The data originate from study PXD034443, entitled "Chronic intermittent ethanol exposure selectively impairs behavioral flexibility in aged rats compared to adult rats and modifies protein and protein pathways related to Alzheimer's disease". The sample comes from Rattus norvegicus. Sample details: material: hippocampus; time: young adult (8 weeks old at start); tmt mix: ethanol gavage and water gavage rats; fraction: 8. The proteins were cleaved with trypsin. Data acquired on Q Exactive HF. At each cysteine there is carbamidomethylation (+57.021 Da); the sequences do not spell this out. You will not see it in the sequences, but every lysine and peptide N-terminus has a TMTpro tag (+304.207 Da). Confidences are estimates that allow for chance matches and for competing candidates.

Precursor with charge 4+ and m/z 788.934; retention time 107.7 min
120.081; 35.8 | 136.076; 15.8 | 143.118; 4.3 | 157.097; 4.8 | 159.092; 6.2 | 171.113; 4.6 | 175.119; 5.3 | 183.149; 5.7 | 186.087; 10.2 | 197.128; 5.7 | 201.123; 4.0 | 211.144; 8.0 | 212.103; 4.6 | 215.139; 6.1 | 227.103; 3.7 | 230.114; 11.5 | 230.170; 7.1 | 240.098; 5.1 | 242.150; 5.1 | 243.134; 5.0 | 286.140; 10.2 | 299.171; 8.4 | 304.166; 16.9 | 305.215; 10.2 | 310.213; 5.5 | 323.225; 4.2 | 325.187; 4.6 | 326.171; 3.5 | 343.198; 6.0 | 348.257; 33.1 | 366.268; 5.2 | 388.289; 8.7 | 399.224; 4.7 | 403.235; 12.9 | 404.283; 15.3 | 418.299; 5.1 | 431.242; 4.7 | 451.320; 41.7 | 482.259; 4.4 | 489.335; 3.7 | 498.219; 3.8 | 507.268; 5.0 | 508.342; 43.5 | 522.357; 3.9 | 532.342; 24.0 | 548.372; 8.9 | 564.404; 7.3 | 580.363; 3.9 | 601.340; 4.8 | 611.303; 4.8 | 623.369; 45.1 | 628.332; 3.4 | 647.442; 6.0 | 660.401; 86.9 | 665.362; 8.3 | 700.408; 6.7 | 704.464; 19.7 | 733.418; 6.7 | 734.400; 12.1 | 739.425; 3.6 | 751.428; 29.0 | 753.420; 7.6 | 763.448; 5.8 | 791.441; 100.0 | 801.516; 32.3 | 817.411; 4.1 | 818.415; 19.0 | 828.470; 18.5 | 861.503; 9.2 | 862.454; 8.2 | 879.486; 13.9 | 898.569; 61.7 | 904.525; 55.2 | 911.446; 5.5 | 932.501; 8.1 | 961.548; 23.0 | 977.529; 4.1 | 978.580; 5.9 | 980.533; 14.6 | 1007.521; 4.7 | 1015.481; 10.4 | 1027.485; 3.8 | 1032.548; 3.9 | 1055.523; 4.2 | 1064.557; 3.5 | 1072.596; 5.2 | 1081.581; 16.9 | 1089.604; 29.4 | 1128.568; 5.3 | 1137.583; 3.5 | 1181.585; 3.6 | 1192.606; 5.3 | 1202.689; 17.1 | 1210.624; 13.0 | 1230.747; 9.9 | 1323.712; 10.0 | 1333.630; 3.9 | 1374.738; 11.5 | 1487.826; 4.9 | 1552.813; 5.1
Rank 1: VQQMIGQIDGLITQLETTQQN[+0.9840]GK - very high, 99%
Modifications: deamidation on N21
Chemical formula: C123[13C]14H232N32[15N]4O45S
Calculated mass: 3151.7044 Da
Measured neutral mass: 3151.707 Da
Order not shown by the fragments: D9-G10, T13-Q14
Fragment matches:
* 451.320 = y1
* 508.342 = y2
* 623.369 = y3
* 751.428 = y4
* 879.486 = y5
* 980.533 = y6
* 1081.581 = y7
* 1210.624 = y8
* 1323.712 = y9
* 1552.813 = y11
* 404.283 = b1
* 532.342 = b2
* 660.401 = b3
* 791.441 = b4
* 904.525 = b5
* 961.548 = b6
* 1089.604 = b7
* 1202.689 = b8
* 1374.738 = b10
* 1487.826 = b11
* 733.418 = y4-H2O
* 734.400 = y4-NH3
* 862.454 = y5-NH3
* 482.259 = y6-NH3²⁺
* 1064.557 = y7-NH3
* 1192.606 = y8-H2O
* 763.448 = a4
* 143.118 = internal IG-CO
* 171.113 = internal IG
* 186.087 = internal GQ
* 197.128 = internal IT-H2O
* 212.103 = internal TQ-H2O
* 215.139 = internal IT
* 230.114 = internal TQ
* 242.150 = internal QI
* 243.134 = internal LE
* 286.140 = internal IDG
* 299.171 = internal IGQ
* 325.187 = internal ITQ-H2O
* 343.198 = internal ITQ
* 399.224 = internal IDGL
* 305.215 = intact tag